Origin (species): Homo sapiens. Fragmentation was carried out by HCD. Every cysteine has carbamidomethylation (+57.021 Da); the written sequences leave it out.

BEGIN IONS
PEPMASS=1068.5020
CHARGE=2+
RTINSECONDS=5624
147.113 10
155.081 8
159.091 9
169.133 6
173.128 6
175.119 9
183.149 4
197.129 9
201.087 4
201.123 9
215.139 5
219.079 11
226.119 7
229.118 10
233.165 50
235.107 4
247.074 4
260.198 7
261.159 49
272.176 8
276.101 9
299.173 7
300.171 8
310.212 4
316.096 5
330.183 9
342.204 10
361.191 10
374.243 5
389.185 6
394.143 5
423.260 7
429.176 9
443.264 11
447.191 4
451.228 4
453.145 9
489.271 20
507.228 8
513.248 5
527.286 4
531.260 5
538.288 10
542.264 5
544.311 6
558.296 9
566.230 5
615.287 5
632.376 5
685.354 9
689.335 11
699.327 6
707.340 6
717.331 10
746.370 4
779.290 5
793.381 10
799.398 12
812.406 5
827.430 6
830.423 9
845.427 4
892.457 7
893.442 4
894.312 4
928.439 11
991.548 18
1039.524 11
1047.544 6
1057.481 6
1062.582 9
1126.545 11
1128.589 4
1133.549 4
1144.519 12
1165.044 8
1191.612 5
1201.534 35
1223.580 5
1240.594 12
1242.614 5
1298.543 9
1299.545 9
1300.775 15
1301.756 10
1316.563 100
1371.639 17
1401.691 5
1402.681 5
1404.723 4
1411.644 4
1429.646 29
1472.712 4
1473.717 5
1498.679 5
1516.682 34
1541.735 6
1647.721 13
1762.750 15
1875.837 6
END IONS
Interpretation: FLLDMSIN(deam)GSEENFDYLK (90%)
Backbone bonds with an ion: 16 of 17
Residues whose order the peaks leave open: F1-L2
Ions assigned: 147.113 y1; 173.128 SI-CO internal; 201.123 SI internal; 219.079 MS internal; 229.118 LD internal; 233.165 a2; 247.074 DM internal; 260.198 y2; 261.159 b2; 342.204 LLD internal; 374.243 b3; 423.260 y3; 447.191 LDMS internal; 489.271 b4; 538.288 y4; 685.354 y5; 689.335 b6-H2O; 707.340 b6; 799.398 y6; 928.439 y7; 1057.481 y8; 1144.519 y9; 1201.534 y10; 1298.543 y11-H2O; 1299.545 y11-NH3; 1316.563 y11; 1411.644 y12-H2O; 1429.646 y12; 1498.679 y13-H2O; 1516.682 y13; 1647.721 y14; 1762.750 y15; 1875.837 y16